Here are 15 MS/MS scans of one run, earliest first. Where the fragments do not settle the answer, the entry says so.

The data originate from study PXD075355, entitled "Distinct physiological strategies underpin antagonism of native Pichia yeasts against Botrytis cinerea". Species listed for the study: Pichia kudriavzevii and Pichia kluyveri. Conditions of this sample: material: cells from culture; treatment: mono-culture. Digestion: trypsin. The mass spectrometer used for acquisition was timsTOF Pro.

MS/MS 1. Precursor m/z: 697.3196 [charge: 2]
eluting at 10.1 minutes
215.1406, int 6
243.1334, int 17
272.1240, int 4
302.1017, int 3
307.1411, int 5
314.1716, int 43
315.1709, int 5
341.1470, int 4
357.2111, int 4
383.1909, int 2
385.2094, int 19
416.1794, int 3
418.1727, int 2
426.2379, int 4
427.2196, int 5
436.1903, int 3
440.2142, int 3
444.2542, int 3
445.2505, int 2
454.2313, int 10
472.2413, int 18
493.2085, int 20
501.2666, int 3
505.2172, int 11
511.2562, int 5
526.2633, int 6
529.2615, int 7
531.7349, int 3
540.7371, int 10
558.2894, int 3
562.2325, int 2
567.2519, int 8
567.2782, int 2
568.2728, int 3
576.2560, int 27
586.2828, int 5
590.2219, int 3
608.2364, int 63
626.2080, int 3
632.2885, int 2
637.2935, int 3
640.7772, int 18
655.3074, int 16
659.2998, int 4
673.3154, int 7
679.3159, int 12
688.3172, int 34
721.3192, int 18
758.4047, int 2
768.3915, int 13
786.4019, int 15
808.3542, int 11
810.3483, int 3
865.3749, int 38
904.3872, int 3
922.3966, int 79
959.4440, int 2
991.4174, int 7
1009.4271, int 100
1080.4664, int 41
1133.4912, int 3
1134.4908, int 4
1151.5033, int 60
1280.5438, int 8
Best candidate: IEAASGGSIN(deam)GEC(cam)K (prob. 99%)
Modifications: deamidation on N10 and carbamidomethylation on C13
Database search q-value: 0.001
Stretches of unproven order: C13-K14
Assignments: 215.1406 = a2, 243.1334 = b2, 272.1240 = EAA internal, 302.1017 = N(deam)GE internal, 307.1411 = y2, 314.1716 = b3, 357.2111 = a4, 385.2094 = b4, 418.1727 = y3-18, 436.1903 = y3, 454.2313 = b5-18, 472.2413 = b5, 493.2085 = y4, 501.2666 = a6, 505.2172 = y10^2+, 511.2562 = b6-18, 529.2615 = b6, 531.7349 = y11-18^2+, 540.7371 = y11^2+, 558.2894 = a7, 567.2519 = y12-18^2+, 568.2728 = b7-18, 576.2560 = y12^2+, 586.2828 = b7, 590.2219 = y5-18, 608.2364 = y5, 640.7772 = y13^2+, 655.3074 = b8-18, 673.3154 = b8, 688.3172 = precursor-18^2+, 721.3192 = y6, 758.4047 = a9, 768.3915 = b9-18, 786.4019 = b9, 808.3542 = y7, 865.3749 = y8, 904.3872 = y9-18, 922.3966 = y9, 991.4174 = y10-18, 1009.4271 = y10, 1080.4664 = y11, 1133.4912 = y12-18, 1134.4908 = y12-18 13C, 1151.5033 = y12, 1280.5438 = y13

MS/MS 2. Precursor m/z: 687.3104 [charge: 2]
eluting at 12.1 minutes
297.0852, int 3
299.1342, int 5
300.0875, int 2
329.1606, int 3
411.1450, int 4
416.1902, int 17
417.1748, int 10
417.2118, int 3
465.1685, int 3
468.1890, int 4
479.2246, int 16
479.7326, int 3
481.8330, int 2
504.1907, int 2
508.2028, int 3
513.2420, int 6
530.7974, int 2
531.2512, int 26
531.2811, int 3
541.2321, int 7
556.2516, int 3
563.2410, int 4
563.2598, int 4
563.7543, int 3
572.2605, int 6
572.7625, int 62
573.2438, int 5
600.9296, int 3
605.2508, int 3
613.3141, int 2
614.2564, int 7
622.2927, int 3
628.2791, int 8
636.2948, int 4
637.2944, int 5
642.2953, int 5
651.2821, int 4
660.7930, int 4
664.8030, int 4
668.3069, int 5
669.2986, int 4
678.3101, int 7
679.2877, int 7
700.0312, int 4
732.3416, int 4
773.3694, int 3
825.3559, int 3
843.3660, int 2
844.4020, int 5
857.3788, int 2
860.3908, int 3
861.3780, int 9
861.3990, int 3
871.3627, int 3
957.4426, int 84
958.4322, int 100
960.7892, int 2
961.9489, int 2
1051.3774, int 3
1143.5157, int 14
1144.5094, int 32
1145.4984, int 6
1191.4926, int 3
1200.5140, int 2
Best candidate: TQ(deam)WPSNQPSDGR (prob. 40%)
Assignments: 299.1342 = PSN internal, 329.1606 = y3-18, 416.1902 = y4-18, 417.1748 = b3, 479.2246 = y9^2+, 513.2420 = y5-18, 531.2512 = y5, 563.2598 = y10-18^2+, 563.7543 = y10-17^2+, 572.2605 = y10^2+, 628.2791 = y11-17^2+, 642.2953 = y6-17, 678.3101 = precursor-18^2+, 825.3559 = b7-18, 843.3660 = b7, 860.3908 = y8, 861.3990 = y8 13C, 957.4426 = y9, 1143.5157 = y10

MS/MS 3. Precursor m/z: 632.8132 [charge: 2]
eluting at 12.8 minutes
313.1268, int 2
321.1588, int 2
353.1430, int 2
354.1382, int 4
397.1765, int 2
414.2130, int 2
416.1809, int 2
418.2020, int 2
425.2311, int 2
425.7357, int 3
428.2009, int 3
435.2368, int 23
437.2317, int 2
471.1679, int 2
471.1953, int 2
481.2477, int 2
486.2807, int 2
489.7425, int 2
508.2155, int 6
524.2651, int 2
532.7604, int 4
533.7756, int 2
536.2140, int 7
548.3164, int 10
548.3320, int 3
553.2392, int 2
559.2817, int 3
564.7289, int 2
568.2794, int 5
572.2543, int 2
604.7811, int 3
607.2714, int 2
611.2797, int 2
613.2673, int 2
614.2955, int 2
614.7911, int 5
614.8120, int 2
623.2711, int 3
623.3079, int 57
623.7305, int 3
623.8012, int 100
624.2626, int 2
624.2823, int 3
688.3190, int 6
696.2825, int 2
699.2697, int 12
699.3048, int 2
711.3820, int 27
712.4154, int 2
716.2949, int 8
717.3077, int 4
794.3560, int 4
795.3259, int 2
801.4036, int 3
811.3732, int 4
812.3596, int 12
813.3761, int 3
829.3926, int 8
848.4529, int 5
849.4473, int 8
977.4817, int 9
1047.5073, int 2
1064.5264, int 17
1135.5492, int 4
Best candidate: QASEHYIPYR selected as M+1 (prob. 99%)
Modifications: none
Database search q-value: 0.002
Stretches of unproven order: P8-R10
Assignments: 321.1588 = y2-17, 354.1382 = SEH internal, 414.2130 = HYI internal, 416.1809 = b4, 418.2020 = y3-17, 435.2368 = y3, 532.7604 = y8^2+, 536.2140 = b5-17, 548.3164 = y4, 553.2392 = b5, 559.2817 = y9-18^2+, 568.2794 = y9^2+, 623.3079 = precursor-18^2+, 623.8012 = precursor-17^2+, 699.2697 = b6-17, 711.3820 = y5, 716.2949 = b6, 811.3732 = b7-18, 812.3596 = b7-17, 829.3926 = b7, 848.4529 = y6, 977.4817 = y7, 1047.5073 = y8-17, 1064.5264 = y8, 1135.5492 = y9

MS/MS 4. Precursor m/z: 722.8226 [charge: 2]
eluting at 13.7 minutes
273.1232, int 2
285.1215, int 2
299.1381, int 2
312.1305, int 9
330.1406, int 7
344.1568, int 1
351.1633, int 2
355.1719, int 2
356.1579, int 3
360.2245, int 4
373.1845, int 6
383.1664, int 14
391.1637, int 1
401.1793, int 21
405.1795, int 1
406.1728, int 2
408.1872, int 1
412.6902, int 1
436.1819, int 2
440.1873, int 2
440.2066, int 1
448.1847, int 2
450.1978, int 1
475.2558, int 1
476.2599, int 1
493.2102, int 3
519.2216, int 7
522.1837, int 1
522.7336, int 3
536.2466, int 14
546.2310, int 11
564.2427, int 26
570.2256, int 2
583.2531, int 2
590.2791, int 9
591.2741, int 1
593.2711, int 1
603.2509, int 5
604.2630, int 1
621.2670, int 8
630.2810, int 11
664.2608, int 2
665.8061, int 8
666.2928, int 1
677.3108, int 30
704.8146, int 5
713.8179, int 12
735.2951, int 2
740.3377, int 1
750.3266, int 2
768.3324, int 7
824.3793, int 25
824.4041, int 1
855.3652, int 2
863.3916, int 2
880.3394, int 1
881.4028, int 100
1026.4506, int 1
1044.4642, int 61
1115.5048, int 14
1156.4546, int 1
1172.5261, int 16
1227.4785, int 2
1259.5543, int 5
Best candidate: GGASGAYGFSDDAAAK (prob. 99%)
Modifications: none
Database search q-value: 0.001
Stretches of unproven order: A14-K16
Assignments: 273.1232 = b4, 312.1305 = b5-18, 330.1406 = b5, 360.2245 = y4, 373.1845 = a6, 383.1664 = b6-18, 401.1793 = b6, 412.6902 = y8^2+, 475.2558 = y5, 522.7336 = y10^2+, 536.2466 = a7, 546.2310 = b7-18, 564.2427 = b7, 590.2791 = y6, 593.2711 = a8, 603.2509 = b8-18, 621.2670 = b8, 630.2810 = y13^2+, 665.8061 = y14^2+, 677.3108 = y7, 713.8179 = precursor-18^2+, 740.3377 = a9, 750.3266 = b9-18, 768.3324 = b9, 824.3793 = y8, 855.3652 = b10, 863.3916 = y9-18, 881.4028 = y9, 1026.4506 = y10-18, 1044.4642 = y10, 1115.5048 = y11, 1156.4546 = b13, 1172.5261 = y12, 1259.5543 = y13

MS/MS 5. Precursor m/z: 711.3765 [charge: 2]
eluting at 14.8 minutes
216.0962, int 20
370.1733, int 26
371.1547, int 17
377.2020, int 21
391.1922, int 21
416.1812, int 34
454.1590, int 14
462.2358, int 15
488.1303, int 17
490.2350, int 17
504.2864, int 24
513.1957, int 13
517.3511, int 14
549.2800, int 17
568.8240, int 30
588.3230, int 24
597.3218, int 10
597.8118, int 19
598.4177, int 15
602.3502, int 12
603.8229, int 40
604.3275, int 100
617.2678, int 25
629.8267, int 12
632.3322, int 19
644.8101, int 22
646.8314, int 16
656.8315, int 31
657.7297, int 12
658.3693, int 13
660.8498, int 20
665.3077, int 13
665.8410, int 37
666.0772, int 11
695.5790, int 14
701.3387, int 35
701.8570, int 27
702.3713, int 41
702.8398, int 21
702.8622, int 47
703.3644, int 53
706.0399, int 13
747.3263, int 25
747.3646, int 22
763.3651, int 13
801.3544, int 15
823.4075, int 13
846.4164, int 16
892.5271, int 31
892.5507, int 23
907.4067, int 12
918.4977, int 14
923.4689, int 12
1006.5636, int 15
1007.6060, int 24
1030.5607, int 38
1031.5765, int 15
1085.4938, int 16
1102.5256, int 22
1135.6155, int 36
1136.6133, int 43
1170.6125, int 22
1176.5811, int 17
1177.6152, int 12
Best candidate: NIYLAVDNENKK selected as M+1 (prob. 55%)
Assignments: 391.1922 = b3, 504.2864 = b4, 597.3218 = y10^2+, 632.3322 = y5, 701.8570 = precursor-18^2+, 702.3713 = precursor-17^2+, 747.3646 = y6, 846.4164 = y7, 1030.5607 = y9, 1176.5811 = y10-17

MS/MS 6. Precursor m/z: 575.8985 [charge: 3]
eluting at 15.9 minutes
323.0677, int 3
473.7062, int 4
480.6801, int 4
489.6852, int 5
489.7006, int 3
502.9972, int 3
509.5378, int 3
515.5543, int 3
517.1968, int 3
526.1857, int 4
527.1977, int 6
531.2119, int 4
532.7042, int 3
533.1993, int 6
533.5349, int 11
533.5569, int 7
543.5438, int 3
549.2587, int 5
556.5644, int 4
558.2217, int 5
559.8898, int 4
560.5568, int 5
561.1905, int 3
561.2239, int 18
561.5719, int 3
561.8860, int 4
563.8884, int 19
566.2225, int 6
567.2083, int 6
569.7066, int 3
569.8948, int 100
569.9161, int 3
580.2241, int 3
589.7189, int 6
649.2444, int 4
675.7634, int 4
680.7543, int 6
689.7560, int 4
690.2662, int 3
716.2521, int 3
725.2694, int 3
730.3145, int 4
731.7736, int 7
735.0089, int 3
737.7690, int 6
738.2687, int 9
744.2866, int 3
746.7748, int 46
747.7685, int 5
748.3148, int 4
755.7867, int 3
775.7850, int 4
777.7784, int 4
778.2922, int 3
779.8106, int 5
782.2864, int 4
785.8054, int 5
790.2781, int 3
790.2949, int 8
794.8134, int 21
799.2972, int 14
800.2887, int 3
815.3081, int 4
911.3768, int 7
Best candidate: HTC(cam)YSVYLDEADSK and a calcium ion in place of two protons (+37.947 Da), position not fixed by the fragments (prob. 90%)
Assignments: 480.6801 = y8-18^2+, 489.6852 = y8^2+, 549.2587 = y5, 569.8948 = precursor-18^3+, 580.2241 = b9-18^2+, 649.2444 = b5, 737.7690 = b12-18^2+, 738.2687 = b12-18^2+ 13C, 744.2866 = y12^2+, 746.7748 = b12^2+, 748.3148 = b6, 785.8054 = y13-18^2+, 790.2949 = b13^2+, 794.8134 = y13^2+, 815.3081 = y7, 911.3768 = b7

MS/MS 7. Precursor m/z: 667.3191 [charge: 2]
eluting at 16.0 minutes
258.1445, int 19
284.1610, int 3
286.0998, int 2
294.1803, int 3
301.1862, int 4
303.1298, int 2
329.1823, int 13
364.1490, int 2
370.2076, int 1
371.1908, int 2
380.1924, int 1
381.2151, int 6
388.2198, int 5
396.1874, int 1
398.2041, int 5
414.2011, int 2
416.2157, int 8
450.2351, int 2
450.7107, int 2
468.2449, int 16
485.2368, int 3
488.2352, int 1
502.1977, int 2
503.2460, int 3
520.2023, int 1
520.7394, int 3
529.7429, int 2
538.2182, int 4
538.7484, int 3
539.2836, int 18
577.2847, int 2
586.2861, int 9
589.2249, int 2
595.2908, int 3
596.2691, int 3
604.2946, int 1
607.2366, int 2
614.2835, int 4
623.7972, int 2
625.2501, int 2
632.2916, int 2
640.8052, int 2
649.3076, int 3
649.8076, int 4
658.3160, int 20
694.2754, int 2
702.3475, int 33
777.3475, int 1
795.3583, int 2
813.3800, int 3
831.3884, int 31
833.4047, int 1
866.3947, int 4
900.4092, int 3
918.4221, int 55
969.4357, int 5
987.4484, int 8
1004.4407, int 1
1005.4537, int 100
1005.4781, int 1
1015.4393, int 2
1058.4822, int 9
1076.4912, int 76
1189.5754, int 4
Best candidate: SGLASSEYASSFK (prob. 99%)
Modifications: none
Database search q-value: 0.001
Stretches of unproven order: F12-K13
Assignments: 258.1445 = b3, 294.1803 = y2, 301.1862 = a4, 329.1823 = b4, 364.1490 = EYA internal, 381.2151 = y3, 388.2198 = a5, 398.2041 = b5-18, 416.2157 = b5, 450.2351 = y4-18, 450.7107 = y8-18^2+, 468.2449 = y4, 485.2368 = b6-18, 503.2460 = b6, 529.7429 = y10-18^2+, 538.7484 = y10^2+, 539.2836 = y5, 586.2861 = y11-18^2+, 595.2908 = y11^2+, 604.2946 = a7, 614.2835 = b7-18, 623.7972 = y12^2+, 632.2916 = b7, 658.3160 = precursor-18^2+, 702.3475 = y6, 777.3475 = b8-18, 795.3583 = b8, 813.3800 = y7-18, 831.3884 = y7, 866.3947 = b9, 900.4092 = y8-18, 918.4221 = y8, 987.4484 = y9-18, 1005.4537 = y9, 1058.4822 = y10-18, 1076.4912 = y10, 1189.5754 = y11

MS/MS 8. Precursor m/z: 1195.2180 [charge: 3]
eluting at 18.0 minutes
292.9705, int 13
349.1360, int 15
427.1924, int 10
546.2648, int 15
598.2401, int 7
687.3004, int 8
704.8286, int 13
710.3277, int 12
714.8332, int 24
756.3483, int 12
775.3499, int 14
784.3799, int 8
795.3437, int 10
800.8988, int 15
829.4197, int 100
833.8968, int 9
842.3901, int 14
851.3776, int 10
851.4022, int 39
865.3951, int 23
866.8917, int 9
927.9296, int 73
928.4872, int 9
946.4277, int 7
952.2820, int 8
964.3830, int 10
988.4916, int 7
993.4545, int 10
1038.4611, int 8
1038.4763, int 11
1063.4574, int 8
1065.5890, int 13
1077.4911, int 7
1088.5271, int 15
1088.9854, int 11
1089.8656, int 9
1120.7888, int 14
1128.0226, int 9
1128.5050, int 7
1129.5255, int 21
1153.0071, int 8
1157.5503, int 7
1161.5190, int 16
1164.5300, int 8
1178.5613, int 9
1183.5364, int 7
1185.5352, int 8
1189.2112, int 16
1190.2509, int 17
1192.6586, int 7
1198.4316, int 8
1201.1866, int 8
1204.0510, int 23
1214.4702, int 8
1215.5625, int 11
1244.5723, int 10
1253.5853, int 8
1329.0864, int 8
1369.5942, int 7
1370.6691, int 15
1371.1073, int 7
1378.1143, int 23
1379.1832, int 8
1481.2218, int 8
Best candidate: QYC(cam)GDKDIVVTETGYPSAGNVN(deam)GDNVPSVENQR (prob. 45%); or QYC(cam)GDKDIVVTETGYPSAGNVNGDN(deam)VPSVENQR (prob. 15%); or QYC(cam)GDKDIVVTETGYPSAGN(deam)VNGDNVPSVENQR (prob. 10%)
Assignments for the leading candidate: 427.1924 = PSAGN internal, 546.2648 = y4, 704.8286 = b12^2+, 714.8332 = y13^2+, 775.3499 = b14-17^2+, 829.4197 = y7, 865.3951 = b15^2+, 927.9296 = y18^2+, 928.4872 = y8, 1128.0226 = b21^2+, 1157.5503 = y10, 1161.5190 = b10-17, 1178.5613 = b10, 1185.5352 = b22^2+, 1189.2112 = precursor-18^3+, 1244.5723 = y24-17^2+, 1369.5942 = b26-17^2+, 1378.1143 = b26^2+

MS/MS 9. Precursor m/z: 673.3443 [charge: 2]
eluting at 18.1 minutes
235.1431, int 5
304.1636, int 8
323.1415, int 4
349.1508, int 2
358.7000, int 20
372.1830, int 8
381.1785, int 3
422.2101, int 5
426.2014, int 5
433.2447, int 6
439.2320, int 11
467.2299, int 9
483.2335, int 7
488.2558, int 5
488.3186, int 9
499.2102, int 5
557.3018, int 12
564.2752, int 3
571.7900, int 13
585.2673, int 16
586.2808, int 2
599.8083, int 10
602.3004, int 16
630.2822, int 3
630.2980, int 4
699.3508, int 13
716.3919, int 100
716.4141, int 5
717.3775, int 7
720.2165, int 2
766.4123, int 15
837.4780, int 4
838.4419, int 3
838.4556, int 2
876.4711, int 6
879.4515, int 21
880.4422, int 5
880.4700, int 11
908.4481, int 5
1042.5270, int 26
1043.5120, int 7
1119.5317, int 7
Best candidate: FGVYYPASSVQK (prob. 75%)
Assignments: 304.1636 = b3, 358.7000 = y7^2+, 426.2014 = VYY internal, 439.2320 = a4, 467.2299 = b4, 599.8083 = y11^2+, 602.3004 = a5, 630.2980 = b5, 716.3919 = y7, 879.4515 = y8, 1042.5270 = y9

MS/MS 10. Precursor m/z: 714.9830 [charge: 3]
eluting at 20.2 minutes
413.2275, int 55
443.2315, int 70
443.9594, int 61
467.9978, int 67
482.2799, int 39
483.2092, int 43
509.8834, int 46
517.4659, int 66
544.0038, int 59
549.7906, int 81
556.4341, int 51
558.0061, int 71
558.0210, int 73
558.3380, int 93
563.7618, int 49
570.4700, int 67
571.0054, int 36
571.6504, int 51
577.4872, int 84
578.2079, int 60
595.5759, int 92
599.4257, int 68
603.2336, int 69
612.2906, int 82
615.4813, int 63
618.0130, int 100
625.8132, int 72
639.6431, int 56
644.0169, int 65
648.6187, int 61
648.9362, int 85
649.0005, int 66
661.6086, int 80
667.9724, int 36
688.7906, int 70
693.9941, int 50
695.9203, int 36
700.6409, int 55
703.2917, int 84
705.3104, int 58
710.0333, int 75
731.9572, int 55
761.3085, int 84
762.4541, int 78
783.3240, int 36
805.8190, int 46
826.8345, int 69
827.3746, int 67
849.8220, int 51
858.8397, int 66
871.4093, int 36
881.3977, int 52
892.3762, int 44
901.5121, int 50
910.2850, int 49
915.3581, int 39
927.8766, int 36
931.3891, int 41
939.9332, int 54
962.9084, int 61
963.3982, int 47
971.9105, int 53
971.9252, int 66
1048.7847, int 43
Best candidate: TVLLSM(ox)GGASGAYGFSDDAAAK + a calcium ion in place of two protons (+37.947 Da) (site open) (prob. 40%)
Assignments: 826.8345 = y18-64^2+, 849.8220 = y18-18^2+, 858.8397 = y18^2+, 915.3581 = y19^2+, 962.9084 = y20-18^2+, 963.3982 = y20-17^2+, 971.9105 = y20^2+

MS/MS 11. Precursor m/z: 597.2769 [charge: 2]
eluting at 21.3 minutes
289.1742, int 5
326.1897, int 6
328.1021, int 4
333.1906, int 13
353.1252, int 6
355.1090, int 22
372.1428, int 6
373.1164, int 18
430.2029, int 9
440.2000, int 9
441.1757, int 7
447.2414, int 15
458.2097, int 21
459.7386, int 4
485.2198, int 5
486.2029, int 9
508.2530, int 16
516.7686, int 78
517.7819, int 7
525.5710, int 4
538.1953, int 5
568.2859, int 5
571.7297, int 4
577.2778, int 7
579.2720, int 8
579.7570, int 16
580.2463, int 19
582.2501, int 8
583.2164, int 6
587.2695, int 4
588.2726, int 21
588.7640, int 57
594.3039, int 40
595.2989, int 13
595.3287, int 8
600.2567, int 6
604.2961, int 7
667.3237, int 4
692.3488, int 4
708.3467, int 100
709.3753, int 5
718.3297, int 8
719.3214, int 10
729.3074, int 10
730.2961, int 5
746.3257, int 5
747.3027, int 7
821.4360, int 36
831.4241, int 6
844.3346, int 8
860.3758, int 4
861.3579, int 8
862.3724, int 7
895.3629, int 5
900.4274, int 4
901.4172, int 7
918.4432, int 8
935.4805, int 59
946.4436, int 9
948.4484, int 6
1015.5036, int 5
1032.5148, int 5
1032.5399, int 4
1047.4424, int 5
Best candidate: C(cam)PN(deam)LNFNWK (prob. 70%); or C(cam)PNLNFNWK selected as M+1 (prob. 10%)
Assignments for the leading candidate: 333.1906 = y2, 355.1090 = b3-18, 373.1164 = b3, 430.2029 = y3-17, 447.2414 = y3, 458.2097 = a4, 486.2029 = b4, 577.2778 = y4-17, 583.2164 = b5-17, 588.2726 = precursor-18^2+, 588.7640 = precursor-17^2+, 594.3039 = y4, 708.3467 = y5, 719.3214 = a6, 729.3074 = b6-18, 730.2961 = b6-17, 747.3027 = b6, 821.4360 = y6, 844.3346 = b7-17, 861.3579 = b7, 1047.4424 = b8

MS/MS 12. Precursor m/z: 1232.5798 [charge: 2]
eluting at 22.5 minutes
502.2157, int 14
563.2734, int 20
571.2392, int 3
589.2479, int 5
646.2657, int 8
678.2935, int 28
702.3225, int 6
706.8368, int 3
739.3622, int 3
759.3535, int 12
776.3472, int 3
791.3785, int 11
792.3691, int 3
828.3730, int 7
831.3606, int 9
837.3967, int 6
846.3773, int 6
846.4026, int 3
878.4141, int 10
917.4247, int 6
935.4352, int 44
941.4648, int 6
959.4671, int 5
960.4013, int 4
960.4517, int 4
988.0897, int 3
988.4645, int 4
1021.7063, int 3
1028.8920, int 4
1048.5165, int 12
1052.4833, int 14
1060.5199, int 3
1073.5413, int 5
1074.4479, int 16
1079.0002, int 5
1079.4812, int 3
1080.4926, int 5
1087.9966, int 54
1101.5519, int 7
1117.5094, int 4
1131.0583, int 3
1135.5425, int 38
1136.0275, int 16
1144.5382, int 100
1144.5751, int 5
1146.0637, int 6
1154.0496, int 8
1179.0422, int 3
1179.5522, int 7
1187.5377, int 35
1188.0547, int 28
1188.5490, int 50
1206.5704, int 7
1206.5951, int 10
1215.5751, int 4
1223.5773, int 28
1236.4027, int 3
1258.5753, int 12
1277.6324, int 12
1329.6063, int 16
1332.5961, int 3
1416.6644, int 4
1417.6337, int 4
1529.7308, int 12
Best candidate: ASGENSREENIAASLGSLDSDAISA (prob. 99%)
Modifications: none
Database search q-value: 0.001
Stretches of unproven order: A1-E4, N5-R7, S20-D21
Assignments: 563.2734 = y6, 678.2935 = y7, 702.3225 = b7, 791.3785 = y8, 828.3730 = b17-18^2+, 831.3606 = b8, 837.3967 = b17^2+, 878.4141 = y9, 917.4247 = y10-18, 935.4352 = y10, 960.4013 = b9, 1048.5165 = y11, 1052.4833 = b21^2+, 1060.5199 = y21^2+, 1074.4479 = b10, 1079.0002 = b22-18^2+, 1079.4812 = b22-17^2+, 1087.9966 = b22^2+, 1135.5425 = y12, 1136.0275 = b23-17^2+, 1144.5382 = b23^2+, 1179.0422 = b24-18^2+, 1179.5522 = b24-17^2+, 1187.5377 = b11, 1188.0547 = b24^2+, 1188.5490 = y24-17^2+, 1206.5951 = y13, 1223.5773 = precursor-18^2+, 1258.5753 = b12, 1277.6324 = y14, 1329.6063 = b13, 1529.7308 = b15

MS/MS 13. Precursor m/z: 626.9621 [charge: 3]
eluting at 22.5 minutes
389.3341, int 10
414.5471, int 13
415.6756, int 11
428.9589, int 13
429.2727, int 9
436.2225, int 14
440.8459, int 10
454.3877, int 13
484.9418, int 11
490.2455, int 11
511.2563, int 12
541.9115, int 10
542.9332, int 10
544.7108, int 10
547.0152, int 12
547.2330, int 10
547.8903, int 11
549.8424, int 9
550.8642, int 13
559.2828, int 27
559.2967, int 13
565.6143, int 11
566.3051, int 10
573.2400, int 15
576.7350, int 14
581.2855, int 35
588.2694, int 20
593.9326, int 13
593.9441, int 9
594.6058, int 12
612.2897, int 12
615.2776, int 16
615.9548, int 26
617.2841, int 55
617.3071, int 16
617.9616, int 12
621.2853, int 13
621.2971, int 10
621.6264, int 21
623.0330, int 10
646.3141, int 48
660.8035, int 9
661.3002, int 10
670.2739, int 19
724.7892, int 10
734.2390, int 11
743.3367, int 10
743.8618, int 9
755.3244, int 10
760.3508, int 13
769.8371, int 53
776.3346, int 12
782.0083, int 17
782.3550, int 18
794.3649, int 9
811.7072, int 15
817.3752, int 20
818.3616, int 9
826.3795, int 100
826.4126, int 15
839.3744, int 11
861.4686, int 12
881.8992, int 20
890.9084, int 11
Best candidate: VQLSIWPGGAADSPEGTR, carrying a calcium ion in place of two protons (+37.947 Da) at an undetermined site (prob. 35%)
Assignments: 559.2828 = y5, 576.7350 = y12^2+, 621.2853 = precursor-17^3+, 646.3141 = y6, 769.8371 = y15^2+, 817.3752 = y16-18^2+, 826.3795 = y16^2+, 881.8992 = y17-17^2+

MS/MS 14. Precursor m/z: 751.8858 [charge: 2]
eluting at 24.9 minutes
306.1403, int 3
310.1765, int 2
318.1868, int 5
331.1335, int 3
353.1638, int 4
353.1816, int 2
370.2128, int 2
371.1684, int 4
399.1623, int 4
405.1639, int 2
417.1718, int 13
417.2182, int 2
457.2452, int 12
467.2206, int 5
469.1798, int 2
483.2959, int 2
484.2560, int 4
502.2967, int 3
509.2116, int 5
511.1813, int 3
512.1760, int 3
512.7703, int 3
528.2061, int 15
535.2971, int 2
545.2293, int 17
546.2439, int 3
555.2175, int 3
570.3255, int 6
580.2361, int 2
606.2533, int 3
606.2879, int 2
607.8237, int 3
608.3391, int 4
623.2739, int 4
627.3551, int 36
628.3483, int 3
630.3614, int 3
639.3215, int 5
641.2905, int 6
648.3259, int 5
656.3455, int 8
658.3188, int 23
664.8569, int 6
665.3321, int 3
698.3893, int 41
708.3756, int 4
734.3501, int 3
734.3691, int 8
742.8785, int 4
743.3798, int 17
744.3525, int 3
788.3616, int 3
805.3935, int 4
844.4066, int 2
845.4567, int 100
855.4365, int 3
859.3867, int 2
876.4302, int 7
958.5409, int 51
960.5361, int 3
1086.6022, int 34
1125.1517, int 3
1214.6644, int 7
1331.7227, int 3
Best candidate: SSNQQIFAGLFYK (prob. 99%)
Modifications: none
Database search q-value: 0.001
Stretches of unproven order: Y12-K13
Assignments: 310.1765 = y2, 371.1684 = NQQ internal, 399.1623 = b4-18, 417.1718 = b4, 457.2452 = y3, 484.2560 = NQQI internal, 528.2061 = b5-17, 535.2971 = y9-17^2+, 545.2293 = b5, 570.3255 = y4, 607.8237 = y10^2+, 627.3551 = y5, 641.2905 = b6-17, 656.3455 = y11-17^2+, 658.3188 = b6, 664.8569 = y11^2+, 698.3893 = y6, 708.3756 = y12^2+, 742.8785 = precursor-18^2+, 743.3798 = precursor-17^2+, 788.3616 = b7-17, 805.3935 = b7, 845.4567 = y7, 859.3867 = b8-17, 876.4302 = b8, 958.5409 = y8, 1086.6022 = y9, 1214.6644 = y10

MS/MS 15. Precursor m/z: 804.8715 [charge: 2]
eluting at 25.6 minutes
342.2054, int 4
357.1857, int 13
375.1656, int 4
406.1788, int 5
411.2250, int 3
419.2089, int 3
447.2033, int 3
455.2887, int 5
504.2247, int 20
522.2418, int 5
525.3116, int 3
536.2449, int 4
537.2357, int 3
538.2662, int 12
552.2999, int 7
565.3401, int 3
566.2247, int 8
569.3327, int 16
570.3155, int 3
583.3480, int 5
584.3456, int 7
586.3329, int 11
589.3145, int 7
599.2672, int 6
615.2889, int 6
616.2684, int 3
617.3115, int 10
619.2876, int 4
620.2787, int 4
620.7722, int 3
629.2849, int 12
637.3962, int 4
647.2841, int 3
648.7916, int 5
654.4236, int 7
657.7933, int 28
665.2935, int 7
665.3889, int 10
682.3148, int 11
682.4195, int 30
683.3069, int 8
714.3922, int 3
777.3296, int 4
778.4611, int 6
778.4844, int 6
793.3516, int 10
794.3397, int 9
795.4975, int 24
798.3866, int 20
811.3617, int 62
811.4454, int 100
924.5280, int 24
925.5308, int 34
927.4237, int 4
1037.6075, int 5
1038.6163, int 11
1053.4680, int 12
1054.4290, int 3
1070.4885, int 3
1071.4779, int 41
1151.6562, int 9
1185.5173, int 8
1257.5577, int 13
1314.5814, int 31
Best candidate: QPGQN(deam)GVEPYWGIY (prob. 75%); or QPGQ(deam)NGVEPYWGIY (prob. 10%)
Assignments for the leading candidate: 447.2033 = PYW internal, 504.2247 = PYWG internal, 538.2662 = y4, 566.2247 = b6-17, 617.3115 = PYWGI internal, 665.2935 = b7-17, 682.3148 = b7, 793.3516 = b8-18, 794.3397 = b8-17, 798.3866 = y6, 811.3617 = b8, 927.4237 = y7, 1053.4680 = b10-18, 1071.4779 = b10, 1257.5577 = b11, 1314.5814 = b12